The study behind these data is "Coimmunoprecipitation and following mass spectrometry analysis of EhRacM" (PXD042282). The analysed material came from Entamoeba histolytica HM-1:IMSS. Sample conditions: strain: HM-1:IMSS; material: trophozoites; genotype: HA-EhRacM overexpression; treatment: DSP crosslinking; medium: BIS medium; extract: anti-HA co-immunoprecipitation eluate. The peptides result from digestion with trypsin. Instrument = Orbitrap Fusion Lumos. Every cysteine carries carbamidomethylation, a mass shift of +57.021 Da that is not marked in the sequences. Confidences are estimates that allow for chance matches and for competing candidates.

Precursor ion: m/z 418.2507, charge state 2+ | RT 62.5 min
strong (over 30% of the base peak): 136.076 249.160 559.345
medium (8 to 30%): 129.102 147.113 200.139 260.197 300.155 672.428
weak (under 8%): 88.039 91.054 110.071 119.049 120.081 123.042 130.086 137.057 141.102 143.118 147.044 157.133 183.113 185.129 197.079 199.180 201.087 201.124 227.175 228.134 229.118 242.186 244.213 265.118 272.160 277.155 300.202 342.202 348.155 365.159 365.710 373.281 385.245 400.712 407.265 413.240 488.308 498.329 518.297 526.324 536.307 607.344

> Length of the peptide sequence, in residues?
The peptide has 7 residues.

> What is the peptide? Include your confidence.
YLADLLK
ID confidence: 99%
Not ruled out: none found

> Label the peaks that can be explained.
  147.113 y1
  260.197 y2
  373.281 y3
  488.308 y4
  559.345 y5
  672.428 y6
  277.155 b2
  129.102 y1-H2O
  130.086 y1-NH3
  242.186 y2-H2O
  249.160 a2
  157.133 internal-LA-CO
  185.129 internal-LA
  199.180 internal-LL-CO
  201.124 internal-DL-CO
  227.175 internal-LL
  229.118 internal-DL
  300.155 internal-LAD
  342.202 internal-DLL
  413.240 internal-LADL
  88.039 immonium D
  136.076 immonium Y

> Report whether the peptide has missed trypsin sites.
None were missed.